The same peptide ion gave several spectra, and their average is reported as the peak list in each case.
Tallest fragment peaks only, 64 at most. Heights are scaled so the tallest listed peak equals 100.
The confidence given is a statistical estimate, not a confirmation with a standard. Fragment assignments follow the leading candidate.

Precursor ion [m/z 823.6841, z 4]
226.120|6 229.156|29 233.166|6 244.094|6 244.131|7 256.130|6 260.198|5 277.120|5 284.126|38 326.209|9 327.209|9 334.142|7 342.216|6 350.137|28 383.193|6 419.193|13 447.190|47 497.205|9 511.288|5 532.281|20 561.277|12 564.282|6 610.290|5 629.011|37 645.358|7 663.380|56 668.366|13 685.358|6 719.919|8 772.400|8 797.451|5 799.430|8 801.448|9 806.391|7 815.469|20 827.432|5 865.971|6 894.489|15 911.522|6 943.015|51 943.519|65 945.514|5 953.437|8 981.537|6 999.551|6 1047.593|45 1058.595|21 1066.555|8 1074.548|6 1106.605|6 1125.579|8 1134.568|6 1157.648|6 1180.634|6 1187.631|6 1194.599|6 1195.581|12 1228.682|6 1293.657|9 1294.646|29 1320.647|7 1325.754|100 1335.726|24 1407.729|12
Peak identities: {"260.198": "y2 +LK", "645.358": "y5 +QEQ", "815.469": "y7 +GI", "1058.595": "y9 +DK", "1157.648": "y10 +V", "1228.682": "y11 +A", "1325.754": "y12 +P", "663.380": "y12(2+)", "719.919": "y13(2+) +I", "801.448": "y14(2+) +Y", "865.971": "y15(2+) +E", "894.489": "y16(2+) +G", "943.015": "y17(2+) +P", "629.011": "y17(3+)", "999.551": "y18(2+) +I", "981.537": "y27(3+)", "350.137": "b3 +GYE", "497.205": "b4 +F", "610.290": "b5 +I", "953.437": "b8 +N(deam)DI", "1195.581": "b11 +KGG", "1294.646": "b12 +V", "1407.729": "b13 +I", "797.451": "y7-H2O", "561.277": "b10-NH3(2+)", "772.400": "b15-H2O(2+)", "244.131": "internal-DK", "277.120": "internal-EF", "284.126": "internal-PGE", "327.209": "internal-GGVI", "342.216": "internal-KGGV", "383.193": "internal-PAVD", "447.190": "internal-PGEY", "511.288": "internal-PAVDK", "943.519": "y17(2+) 13C"}
Call: GYEFIN(deam)DIKGGVIPGEYIPAVDKGIQEQLK
Estimated probability: 0.99
Chemical formula: C151H235N35O47 | Calculated mass: 3290.7075 Da | Intensity explained: 70% | Bond coverage: 18 of 29

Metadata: Material from Escherichia coli was analysed. The method of fragmentation was HCD.